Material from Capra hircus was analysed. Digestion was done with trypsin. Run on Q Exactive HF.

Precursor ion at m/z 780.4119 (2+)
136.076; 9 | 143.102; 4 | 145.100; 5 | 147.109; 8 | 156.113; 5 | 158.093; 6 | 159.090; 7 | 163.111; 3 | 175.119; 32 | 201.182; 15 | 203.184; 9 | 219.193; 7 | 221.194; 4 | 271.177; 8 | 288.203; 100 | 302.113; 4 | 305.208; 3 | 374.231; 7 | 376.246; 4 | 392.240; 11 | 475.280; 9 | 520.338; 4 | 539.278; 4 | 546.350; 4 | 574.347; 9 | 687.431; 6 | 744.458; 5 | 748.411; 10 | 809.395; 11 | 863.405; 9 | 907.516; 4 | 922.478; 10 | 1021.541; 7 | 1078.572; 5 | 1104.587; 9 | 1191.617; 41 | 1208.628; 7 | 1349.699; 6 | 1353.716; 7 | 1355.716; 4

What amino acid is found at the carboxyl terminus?
R, arginine.

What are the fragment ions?
175.119 -> y1; 288.203 -> y2; 809.395 -> y6; 922.478 -> y7; 1021.541 -> y8; 392.240 -> b1; 539.278 -> b2; 158.093 -> y1-NH3; 271.177 -> y2-NH3; 1104.587 -> y9-CH4SO; 475.280 -> b2-CH4SO; 574.347 -> b3-CH4SO; 687.431 -> b4-CH4SO; 744.458 -> b5-CH4SO; 907.516 -> b6-CH4SO; 1208.628 -> b8-CH4SO; 748.411 -> p-CH4SO(2+); 302.113 -> int WD; 136.076 -> immonium Y; 159.090 -> immonium W

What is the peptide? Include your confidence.
[+304.2054]-SM[+15.9949]VLGYWDIR
Reliability: 99%